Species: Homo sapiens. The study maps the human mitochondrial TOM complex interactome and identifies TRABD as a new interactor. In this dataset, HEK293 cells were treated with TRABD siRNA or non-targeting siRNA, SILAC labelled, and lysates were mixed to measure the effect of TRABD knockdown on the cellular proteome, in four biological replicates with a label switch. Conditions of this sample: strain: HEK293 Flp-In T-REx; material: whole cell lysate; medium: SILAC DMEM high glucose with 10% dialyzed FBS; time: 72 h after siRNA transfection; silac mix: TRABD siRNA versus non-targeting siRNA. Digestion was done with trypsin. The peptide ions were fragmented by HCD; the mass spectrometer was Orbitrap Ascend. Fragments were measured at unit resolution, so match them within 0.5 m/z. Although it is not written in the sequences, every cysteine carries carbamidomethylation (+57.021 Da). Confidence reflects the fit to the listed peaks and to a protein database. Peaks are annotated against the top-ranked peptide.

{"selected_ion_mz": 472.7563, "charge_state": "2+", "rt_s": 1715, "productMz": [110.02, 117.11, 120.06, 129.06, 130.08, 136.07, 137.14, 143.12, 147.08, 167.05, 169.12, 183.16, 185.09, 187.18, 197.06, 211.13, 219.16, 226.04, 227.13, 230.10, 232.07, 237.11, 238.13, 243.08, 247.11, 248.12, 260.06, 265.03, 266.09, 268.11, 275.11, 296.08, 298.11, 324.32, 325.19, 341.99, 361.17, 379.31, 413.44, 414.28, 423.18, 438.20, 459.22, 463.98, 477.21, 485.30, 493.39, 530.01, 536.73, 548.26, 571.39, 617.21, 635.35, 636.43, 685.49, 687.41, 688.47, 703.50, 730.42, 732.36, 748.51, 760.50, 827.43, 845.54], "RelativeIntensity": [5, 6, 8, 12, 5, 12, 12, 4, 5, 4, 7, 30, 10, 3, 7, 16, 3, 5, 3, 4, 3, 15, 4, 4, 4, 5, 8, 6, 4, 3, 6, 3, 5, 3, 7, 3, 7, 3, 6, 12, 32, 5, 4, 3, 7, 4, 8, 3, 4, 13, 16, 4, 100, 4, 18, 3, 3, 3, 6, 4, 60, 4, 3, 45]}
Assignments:
ion	m/z
y1+	185.09
y3+	477.21
y4+	548.26
y5+	635.35
y6+	748.51
y7+	845.54
y7++	423.18
b2+	197.06
b7+	760.50
y3-H2O+	459.22
y5-H2O+	617.21
y6-H2O+	730.42
y7-H2O+	827.43
y7-H2O++	414.28
b4-H2O+	379.31
a2+	169.12
imm(Y)	136.07
y5+ isotope	636.43
Ranked matches:
1) VPLSAYER[+10.0083] (confidence 99%)
Modified residues: a heavy SILAC label on R8 | Elemental formula: C36[13C]6H67N7[15N]4O13 | Explained intensity: 53% | Bonds covered: 6 of 7 | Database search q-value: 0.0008 | Protein: Serine/arginine repetitive matrix protein 2 (SRRM2, Q9UQ35) | Location: 2385-2392 | Protein's organism: Homo sapiens | Measured neutral mass: 943.498 Da